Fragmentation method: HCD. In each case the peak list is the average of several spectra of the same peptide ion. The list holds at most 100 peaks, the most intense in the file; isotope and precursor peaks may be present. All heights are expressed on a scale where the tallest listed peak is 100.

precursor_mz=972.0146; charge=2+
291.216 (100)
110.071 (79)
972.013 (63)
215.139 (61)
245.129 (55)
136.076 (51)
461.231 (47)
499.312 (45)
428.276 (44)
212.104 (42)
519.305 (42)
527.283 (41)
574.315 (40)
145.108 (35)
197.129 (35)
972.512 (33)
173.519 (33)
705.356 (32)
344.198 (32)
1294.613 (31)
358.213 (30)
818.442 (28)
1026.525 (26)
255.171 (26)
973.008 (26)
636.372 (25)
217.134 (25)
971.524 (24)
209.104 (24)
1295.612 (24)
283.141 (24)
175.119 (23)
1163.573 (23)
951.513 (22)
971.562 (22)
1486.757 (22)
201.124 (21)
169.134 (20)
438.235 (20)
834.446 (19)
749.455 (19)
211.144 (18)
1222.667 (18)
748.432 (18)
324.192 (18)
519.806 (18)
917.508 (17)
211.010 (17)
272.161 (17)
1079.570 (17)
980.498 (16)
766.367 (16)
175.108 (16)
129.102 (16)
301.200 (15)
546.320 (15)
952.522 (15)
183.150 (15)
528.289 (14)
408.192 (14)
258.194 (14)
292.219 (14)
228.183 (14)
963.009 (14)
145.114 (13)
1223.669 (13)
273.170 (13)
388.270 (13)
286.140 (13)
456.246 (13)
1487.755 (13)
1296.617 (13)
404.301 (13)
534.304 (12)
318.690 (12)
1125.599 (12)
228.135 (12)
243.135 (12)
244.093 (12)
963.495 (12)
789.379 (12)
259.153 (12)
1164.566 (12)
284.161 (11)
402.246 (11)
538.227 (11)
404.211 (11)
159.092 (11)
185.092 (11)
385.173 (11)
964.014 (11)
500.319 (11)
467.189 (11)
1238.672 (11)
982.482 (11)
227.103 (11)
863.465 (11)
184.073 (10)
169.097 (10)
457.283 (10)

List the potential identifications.
(itraq4)-GAMGIMLVYDITNEK(itraq4) 99%

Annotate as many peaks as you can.
- y1, 291.216
- parent^2, 972.013
- immonium Y, 136.076
- b4, 461.231
- b5, 574.315
- cleaved tag, 145.108
- parent^2 M+1, 972.512
- b6, 705.356
- int. MLV, 344.198
- int. IML, 358.213
- b7, 818.442
- y7, 1026.525
- parent^2 M+2, 973.008
- y5, 748.432
- b8, 917.508
- a5, 546.320
- y1 M+1, 292.219
- parent-H2O^2, 963.009
- b2, 273.170
- y3, 534.304
- y8, 1125.599
- parent-NH3^2, 963.495
- y2-H2O, 402.246
- b3, 404.211
- y9, 1238.672
- y6, 863.465
- int. IMLV, 457.283